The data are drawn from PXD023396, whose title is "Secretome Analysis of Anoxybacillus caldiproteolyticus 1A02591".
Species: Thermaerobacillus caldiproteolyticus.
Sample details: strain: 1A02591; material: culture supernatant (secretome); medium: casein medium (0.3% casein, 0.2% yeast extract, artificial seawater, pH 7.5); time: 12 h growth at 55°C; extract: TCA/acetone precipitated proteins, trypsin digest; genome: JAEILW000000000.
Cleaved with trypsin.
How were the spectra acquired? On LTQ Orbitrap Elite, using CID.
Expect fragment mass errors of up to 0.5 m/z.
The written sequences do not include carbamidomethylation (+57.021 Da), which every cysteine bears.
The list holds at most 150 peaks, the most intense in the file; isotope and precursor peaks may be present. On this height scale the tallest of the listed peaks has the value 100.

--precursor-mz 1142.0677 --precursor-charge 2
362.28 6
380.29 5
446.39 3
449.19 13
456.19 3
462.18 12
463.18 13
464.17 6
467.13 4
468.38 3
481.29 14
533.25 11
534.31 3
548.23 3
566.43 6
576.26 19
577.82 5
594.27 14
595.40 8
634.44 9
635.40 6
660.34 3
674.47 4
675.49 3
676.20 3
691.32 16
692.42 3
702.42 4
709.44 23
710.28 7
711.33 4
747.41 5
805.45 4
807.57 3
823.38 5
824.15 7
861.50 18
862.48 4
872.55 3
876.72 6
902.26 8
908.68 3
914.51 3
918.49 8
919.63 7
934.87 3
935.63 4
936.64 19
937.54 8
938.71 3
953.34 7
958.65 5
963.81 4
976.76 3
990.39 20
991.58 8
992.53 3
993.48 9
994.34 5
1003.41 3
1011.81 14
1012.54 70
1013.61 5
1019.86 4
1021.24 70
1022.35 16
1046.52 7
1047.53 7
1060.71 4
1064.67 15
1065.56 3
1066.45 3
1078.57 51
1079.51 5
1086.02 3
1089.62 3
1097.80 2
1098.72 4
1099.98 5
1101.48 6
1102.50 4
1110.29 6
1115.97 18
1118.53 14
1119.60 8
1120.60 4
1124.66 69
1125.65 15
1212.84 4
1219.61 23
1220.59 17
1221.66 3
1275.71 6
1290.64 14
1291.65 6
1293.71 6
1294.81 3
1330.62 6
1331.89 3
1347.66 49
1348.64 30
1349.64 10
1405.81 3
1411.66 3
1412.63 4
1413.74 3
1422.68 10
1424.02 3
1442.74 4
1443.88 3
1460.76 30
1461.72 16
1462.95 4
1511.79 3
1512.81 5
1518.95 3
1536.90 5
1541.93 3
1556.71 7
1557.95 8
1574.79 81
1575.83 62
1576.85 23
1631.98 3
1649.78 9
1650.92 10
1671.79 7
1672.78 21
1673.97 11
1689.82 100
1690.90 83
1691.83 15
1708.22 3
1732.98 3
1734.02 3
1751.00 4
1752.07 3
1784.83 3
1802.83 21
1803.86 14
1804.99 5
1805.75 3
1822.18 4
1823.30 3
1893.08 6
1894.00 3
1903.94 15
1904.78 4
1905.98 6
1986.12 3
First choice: LEHTIN(deam)NLGATQENLTAAESR (strong, 95%)
Modified residues: deamidation on N6
Calculated mass: 2282.1139 Da
Error: +3.1 ppm
Species: Thermaerobacillus caldiproteolyticus
Measured neutral mass: 2282.121 Da
Peaks accounted for:
  1689.82 y16
  1690.90 y16 M+1
  1574.79 y15
  1021.24 y19^2
  1575.83 y15 M+1
  1347.66 y13
  1348.64 y13 M+1
  1460.76 y14
  1219.61 y11
  709.44 b6
  1802.83 y17
  1672.78 y16-17
  990.39 y9
  576.26 b5-18
  936.64 b8
  861.50 y8
  1220.59 y11 M+1
  691.32 b6-18
  1461.72 y14 M+1
  1064.67 b10
  1903.94 y18
  594.27 b5
  481.29 b4
  1118.53 y10
  1290.64 y12
  463.18 b4-18
  462.18 y4
  533.25 y5
  1673.97 y16-17 M+1
  1422.68 b13
  1650.92 b15 M+1
  1649.78 b15
  993.48 b9
  634.44 y6
  991.58 y9 M+1
  1119.60 y10 M+1
  918.49 b8-18
  937.54 b8 M+1
  1046.52 b10-18
  710.28 b6 M+1
  1671.79 y16-18
  1556.71 y15-18
  362.28 b3-18
  1291.65 y12 M+1
  1330.62 y13-17
  1893.08 b18
  1275.71 b12-18
  566.43 a5
  1293.71 b12
  823.38 b7
  747.41 y7
  994.34 b9 M+1
  380.29 b3
  1536.90 b14
  1751.00 b16
  862.48 y8 M+1
  805.45 b7-18
  1904.78 y18 M+1
  1442.74 y14-18
  1784.83 y17-18
  1752.07 b16 M+1
  1294.81 b12 M+1
  1894.00 b18 M+1
  534.31 y5 M+1
  1065.56 b10 M+1
  1443.88 y14-18 M+1